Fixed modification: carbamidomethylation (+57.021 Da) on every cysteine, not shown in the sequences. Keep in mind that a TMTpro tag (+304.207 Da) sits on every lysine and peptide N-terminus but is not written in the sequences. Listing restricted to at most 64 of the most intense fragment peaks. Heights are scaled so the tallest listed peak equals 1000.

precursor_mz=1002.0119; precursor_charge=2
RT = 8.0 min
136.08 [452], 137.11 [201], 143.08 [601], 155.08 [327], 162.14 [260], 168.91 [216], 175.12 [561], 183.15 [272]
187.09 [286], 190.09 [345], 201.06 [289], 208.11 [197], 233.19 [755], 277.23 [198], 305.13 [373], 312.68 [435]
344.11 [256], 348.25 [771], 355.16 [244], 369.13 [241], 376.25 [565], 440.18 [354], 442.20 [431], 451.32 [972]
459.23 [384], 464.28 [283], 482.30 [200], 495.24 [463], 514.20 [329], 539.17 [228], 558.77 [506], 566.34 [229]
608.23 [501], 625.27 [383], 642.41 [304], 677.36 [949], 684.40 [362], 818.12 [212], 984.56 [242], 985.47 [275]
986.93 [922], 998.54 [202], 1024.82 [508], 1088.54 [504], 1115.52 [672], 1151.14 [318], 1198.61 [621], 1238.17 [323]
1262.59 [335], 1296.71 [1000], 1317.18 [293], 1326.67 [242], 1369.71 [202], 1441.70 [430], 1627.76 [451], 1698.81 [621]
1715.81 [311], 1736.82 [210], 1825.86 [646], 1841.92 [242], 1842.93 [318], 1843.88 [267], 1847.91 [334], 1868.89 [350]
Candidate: AWDQEAEGAGPELGLR - 99%
Modifications: only the fixed ones
Chemical formula: C81[13C]7H136N22[15N]2O29
Mass error: +0.6 ppm
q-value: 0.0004
Protein: Aldehyde dehydrogenase family 16 member A1 (ALDH16A1, Q8IZ83)
Protein positions: 774-789
Protein's organism: Homo sapiens
Precursor neutral mass: 2002.009 Da
Peak assignments: 175.12 [y1] | 348.25 [a1] | 355.16 [internal AGPE] | 376.25 [b1] | 677.36 [b3] | 684.40 [y6] | 998.54 [y10] | 1198.61 [y12] | 1262.59 [b9] | 1326.67 [y13] | 1441.70 [y14] | 1627.76 [y15] | 1698.81 [b14-NH3] | 1715.81 [b14]

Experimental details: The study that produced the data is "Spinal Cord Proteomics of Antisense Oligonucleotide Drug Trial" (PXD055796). The sample analysed here came from Homo sapiens. Recorded for this sample: run type: fraction series; material: spinal cord tissue; extract: high-pH reversed-phase peptide fraction; fraction: 49. Proteins were subjected to digestion with trypsin. The spectra come from Orbitrap Astral, and fragmentation was by HCD.